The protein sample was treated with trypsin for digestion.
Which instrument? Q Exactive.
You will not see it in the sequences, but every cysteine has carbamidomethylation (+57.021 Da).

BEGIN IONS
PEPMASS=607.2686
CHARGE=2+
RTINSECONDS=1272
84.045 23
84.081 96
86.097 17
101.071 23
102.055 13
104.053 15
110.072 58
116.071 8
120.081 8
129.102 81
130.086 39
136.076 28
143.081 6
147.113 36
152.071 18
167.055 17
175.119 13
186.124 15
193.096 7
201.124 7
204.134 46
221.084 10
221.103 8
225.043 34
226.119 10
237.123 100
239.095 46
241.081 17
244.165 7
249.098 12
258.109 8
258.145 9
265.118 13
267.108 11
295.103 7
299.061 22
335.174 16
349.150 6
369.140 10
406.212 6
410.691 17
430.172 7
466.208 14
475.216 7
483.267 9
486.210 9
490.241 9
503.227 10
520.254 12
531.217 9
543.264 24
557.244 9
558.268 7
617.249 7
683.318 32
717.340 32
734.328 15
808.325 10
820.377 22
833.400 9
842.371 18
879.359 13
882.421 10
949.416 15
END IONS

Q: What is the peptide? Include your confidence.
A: TYEHYNAMGK (99%)

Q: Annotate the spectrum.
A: 84.045 = E-H2O immonium | 84.081 = K-NH3 immonium | 102.055 = E immonium | 104.053 = M immonium | 110.072 = H immonium | 129.102 = y1-H2O | 130.086 = y1-NH3 | 136.076 = Y immonium | 147.113 = y1 | 186.124 = y2-H2O | 204.134 = y2 | 237.123 = a2 | 249.098 = int. EH-H2O | 265.118 = b2 | 267.108 = int. EH | 335.174 = y3 | 349.150 = int. YNA | 406.212 = y4 | 410.691 = y7++ | 430.172 = int. YEH | 466.208 = y8-H2O++ | 475.216 = y8++ | 486.210 = int. HYNA | 503.227 = y5-NH3 | 520.254 = y5 | 531.217 = b4 | 683.318 = y6 | 808.325 = b6 | 820.377 = y7 | 879.359 = b7 | 949.416 = y8